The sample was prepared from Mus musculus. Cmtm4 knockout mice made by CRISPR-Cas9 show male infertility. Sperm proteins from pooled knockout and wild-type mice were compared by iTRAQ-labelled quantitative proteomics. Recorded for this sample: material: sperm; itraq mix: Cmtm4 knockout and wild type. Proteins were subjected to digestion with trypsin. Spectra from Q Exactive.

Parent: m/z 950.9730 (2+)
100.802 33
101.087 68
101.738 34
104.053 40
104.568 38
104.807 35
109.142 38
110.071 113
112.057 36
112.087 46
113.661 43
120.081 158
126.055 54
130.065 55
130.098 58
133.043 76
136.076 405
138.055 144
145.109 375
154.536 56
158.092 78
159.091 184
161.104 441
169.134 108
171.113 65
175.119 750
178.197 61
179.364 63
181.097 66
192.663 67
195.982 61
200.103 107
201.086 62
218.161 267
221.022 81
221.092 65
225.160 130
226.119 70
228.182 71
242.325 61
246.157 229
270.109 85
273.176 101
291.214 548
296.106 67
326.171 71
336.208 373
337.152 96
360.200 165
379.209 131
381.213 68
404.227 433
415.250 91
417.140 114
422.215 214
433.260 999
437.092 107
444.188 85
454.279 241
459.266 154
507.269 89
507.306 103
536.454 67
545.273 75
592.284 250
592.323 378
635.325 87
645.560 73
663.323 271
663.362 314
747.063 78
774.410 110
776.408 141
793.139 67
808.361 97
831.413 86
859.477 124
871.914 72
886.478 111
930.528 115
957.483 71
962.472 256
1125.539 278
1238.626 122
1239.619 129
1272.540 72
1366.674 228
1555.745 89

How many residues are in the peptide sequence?
17 residues long.

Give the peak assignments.
175.119 = y1, 404.227 = b3, 136.076 = imm Y, 145.109 = cleaved tag, 1125.539 = y10, 663.323 = b6, 218.161 = a1, 962.472 = y9, 592.284 = b5, 246.157 = b1, 1366.674 = y13, 776.408 = b7, 1239.619 = y11 iso1, 1238.626 = y11, 774.410 = y7, 158.092 = y1-NH3, 112.087 = imm R-NH3, 104.053 = imm M

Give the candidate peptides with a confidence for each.
[iTRAQ4plex]-TTGMGAIYGMAQATIDR
Confidence: near certain, 99%

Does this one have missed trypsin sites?
No, none.

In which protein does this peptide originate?
Sphingosine-1-phosphate lyase 1 (Sgpl1, Q8R0X7), residues 519 to 535.